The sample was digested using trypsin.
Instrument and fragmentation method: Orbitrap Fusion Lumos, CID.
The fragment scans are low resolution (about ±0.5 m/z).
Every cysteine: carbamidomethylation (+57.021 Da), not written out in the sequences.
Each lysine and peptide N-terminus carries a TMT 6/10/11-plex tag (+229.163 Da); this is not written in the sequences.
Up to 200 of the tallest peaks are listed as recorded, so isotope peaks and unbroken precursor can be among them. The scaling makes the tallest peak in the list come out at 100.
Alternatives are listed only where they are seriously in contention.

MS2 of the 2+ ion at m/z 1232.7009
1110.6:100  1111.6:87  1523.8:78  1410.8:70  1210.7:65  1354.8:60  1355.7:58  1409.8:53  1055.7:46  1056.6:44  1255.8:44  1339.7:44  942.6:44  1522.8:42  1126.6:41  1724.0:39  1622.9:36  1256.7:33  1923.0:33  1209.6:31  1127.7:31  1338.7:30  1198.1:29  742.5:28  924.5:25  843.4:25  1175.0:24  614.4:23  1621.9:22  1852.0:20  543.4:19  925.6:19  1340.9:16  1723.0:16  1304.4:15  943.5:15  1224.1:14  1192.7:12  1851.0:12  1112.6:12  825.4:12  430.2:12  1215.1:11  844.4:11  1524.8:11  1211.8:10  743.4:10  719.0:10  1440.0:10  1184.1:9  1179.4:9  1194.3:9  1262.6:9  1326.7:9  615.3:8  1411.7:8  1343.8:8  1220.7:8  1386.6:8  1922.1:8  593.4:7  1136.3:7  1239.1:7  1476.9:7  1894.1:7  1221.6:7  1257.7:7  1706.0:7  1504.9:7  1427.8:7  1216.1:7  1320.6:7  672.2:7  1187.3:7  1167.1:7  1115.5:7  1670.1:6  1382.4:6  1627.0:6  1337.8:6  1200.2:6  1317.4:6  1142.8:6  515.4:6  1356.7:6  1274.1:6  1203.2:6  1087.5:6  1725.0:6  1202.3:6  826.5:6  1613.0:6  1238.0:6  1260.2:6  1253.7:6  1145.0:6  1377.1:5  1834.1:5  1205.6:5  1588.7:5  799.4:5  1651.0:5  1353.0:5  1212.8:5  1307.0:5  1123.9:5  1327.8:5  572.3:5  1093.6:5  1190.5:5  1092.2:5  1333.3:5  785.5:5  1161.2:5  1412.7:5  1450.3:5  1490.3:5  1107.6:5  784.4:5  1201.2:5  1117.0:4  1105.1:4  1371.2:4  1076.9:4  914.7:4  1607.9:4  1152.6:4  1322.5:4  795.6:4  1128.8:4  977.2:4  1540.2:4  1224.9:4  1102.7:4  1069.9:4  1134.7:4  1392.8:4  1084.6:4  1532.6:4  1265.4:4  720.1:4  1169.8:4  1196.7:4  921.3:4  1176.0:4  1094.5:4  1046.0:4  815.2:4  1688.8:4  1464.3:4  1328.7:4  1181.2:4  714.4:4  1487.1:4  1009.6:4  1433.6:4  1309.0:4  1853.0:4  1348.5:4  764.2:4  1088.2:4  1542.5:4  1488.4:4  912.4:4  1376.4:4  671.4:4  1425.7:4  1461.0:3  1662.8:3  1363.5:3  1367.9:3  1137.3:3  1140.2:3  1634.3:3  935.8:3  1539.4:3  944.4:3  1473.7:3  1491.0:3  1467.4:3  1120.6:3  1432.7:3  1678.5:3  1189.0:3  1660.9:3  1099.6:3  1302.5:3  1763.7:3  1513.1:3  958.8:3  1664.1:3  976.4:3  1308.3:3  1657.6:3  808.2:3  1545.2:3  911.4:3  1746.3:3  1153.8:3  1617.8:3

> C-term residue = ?
Arginine, written R.

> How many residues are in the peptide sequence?
Peptide length = 20 residues.

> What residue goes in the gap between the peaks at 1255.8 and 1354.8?
Taking the difference yields 99.0, in agreement with valine (V), residue mass 99.1.

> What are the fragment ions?
572.3 y4, 671.4 y5, 784.4 y6, 1110.6 y9, 1209.6 y10, 1338.7 y11, 1409.8 y12, 1522.8 y13, 1621.9 y14, 1723.0 y15, 1851.0 y16, 1922.1 y17, 430.2 b2, 543.4 b3, 614.4 b4, 742.5 b5, 843.4 b6, 942.6 b7, 1055.7 b8, 1126.6 b9, 1255.8 b10, 1354.8 b11, 1192.7 y10-NH3, 825.4 b6-H2O, 924.5 b7-H2O, 1337.8 b11-NH3, 515.4 a3, 714.4 a5, 914.7 a7, 615.3 b4 13C, 743.4 b5 13C, 844.4 b6 13C, 943.5 b7 13C, 1111.6 y9 13C, 1127.7 b9 13C, 1256.7 b10 13C, 1355.7 b11 13C

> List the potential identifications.
EALAQTVLAEVPTQLVSYFR
Confidence in the match: 99%

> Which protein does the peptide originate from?
Copine-1 (CPNE1, Q99829), residues 495 to 514.

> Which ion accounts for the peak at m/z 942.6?
Ion b7 is the peak at m/z 942.6: the first 7 residues (EALAQTV), charge 1+.

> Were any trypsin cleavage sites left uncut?
Missed sites: 0.